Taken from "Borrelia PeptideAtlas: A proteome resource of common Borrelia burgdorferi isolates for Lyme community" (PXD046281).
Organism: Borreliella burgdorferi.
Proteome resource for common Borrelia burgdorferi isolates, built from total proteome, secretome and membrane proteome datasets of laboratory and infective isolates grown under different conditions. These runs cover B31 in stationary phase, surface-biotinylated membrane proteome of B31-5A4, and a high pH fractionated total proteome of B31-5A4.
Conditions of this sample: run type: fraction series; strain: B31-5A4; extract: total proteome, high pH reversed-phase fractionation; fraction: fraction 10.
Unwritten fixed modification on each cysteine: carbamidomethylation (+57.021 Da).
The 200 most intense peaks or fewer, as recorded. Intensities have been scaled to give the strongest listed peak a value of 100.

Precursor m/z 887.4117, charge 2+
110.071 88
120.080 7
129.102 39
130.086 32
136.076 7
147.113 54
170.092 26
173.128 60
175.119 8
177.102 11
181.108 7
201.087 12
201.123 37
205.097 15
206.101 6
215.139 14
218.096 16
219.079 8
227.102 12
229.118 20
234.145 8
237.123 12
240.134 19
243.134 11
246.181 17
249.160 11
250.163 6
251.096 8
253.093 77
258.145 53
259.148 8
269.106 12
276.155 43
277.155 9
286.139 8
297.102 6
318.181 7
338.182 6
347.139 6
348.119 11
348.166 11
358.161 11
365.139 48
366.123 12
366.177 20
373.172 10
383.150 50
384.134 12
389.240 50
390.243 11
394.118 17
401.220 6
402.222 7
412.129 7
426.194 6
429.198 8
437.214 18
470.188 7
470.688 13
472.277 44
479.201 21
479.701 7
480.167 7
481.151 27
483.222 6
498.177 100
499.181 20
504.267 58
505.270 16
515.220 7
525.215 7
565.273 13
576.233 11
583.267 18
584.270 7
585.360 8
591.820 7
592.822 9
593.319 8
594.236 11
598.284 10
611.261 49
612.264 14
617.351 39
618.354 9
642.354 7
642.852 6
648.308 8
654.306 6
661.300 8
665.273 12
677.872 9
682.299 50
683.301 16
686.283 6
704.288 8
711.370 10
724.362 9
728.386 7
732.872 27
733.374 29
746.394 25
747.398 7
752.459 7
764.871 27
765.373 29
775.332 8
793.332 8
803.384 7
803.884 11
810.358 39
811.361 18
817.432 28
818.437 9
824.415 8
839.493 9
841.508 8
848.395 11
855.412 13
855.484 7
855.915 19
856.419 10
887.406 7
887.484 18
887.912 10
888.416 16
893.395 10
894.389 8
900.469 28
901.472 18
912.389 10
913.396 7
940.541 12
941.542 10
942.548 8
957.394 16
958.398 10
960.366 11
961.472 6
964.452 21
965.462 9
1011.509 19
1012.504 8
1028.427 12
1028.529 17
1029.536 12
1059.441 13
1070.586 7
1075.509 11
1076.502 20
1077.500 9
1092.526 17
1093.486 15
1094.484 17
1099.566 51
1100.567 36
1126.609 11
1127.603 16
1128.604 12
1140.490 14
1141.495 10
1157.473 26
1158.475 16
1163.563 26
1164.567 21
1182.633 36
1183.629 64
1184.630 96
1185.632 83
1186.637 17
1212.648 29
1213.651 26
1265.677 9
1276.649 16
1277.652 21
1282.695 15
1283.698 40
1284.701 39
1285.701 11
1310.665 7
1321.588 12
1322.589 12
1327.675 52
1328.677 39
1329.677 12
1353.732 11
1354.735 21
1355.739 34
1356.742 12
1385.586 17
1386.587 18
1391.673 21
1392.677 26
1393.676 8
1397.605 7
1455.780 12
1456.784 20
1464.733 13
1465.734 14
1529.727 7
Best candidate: NMHDLAQM[Oxidation]AEIDLEK (confidence 99%)
Elemental formula: C73H120N20O27S2
Calculated monoisotopic mass: 1772.8073 Da
Explained intensity: 62%
Cleavages seen: 13 of 14
Measured neutral mass: 1772.809 Da
Residues the ladder does not order: N1-M2
Interpreted peaks:
mz,ion
147.11,y(1)
276.16,y(2)
389.24,y(3)
504.27,y(4)
617.35,y(5)
746.39,y(6)
817.43,y(7)
1092.53,y(9)
1163.56,y(10)
1276.65,y(11)
1391.67,y(12)
764.87,y(13)^2+
383.15,b(3)
498.18,b(4)
611.26,b(5)
682.30,b(6)
810.36,b(7)
957.39,b(8)
479.20,b(8)^2+
1028.43,b(9)
1157.47,b(10)
1385.59,b(12)
129.10,y(1)-H2O
130.09,y(1)-NH3
258.15,y(2)-H2O
728.39,y(6)-H2O
900.47,y(8)-CH4SO
1028.53,y(9)-CH4SO
1075.51,y(9)-NH3
1099.57,y(10)-CH4SO
1212.65,y(11)-CH4SO
1327.68,y(12)-CH4SO
1464.73,y(13)-CH4SO
732.87,y(13)-CH4SO^2+
365.14,b(3)-H2O
366.12,b(3)-NH3
480.17,b(4)-H2O
481.15,b(4)-NH3
594.24,b(5)-NH3
665.27,b(6)-NH3
793.33,b(7)-NH3
893.40,b(8)-CH4SO
470.69,b(8)-NH3^2+
1093.49,b(10)-CH4SO
1321.59,b(12)-CH4SO
218.10,a(2)
470.19,a(4)
583.27,a(5)
654.31,a(6)
855.41,parent-CH4SO^2+
887.41,parent^2+
201.09,AE internal
201.12,DL-CO internal
215.14,EI-CO internal
219.08,M[Oxidation]A internal
229.12,DL internal
243.13,EI internal
253.09,HD internal
269.11,MH internal
347.14,AQM[Oxidation] internal
348.12,M[Oxidation]AE internal
358.16,EID internal
366.18,HDL internal
384.13,MHD internal
429.20,AEID internal
437.21,HDLA internal
110.07,imm. H
259.15,y(2)-H2O isotope
277.16,y(2) isotope
390.24,y(3) isotope
479.70,b(8)^2+ isotope
499.18,b(4) isotope
505.27,y(4) isotope
584.27,a(5) isotope
612.26,b(5) isotope
618.35,y(5) isotope
683.30,b(6) isotope
733.37,y(13)-CH4SO^2+ isotope
747.40,y(6) isotope
765.37,y(13)^2+ isotope
811.36,b(7) isotope
818.44,y(7) isotope
855.92,parent-CH4SO^2+ isotope
856.42,parent-CH4SO^2+ 2nd isotope
887.91,parent^2+ isotope
888.42,parent^2+ 2nd isotope
894.39,b(8)-CH4SO isotope
901.47,y(8)-CH4SO isotope
958.40,b(8) isotope
1029.54,y(9)-CH4SO isotope
1094.48,b(10)-CH4SO isotope
1100.57,y(10)-CH4SO isotope
1158.48,b(10) isotope
1164.57,y(10) isotope
1213.65,y(11)-CH4SO isotope
1277.65,y(11) isotope
1322.59,b(12)-CH4SO isotope
1328.68,y(12)-CH4SO isotope
1329.68,y(12)-CH4SO 2nd isotope
1386.59,b(12) isotope
1392.68,y(12) isotope
1393.68,y(12) 2nd isotope
1465.73,y(13)-CH4SO isotope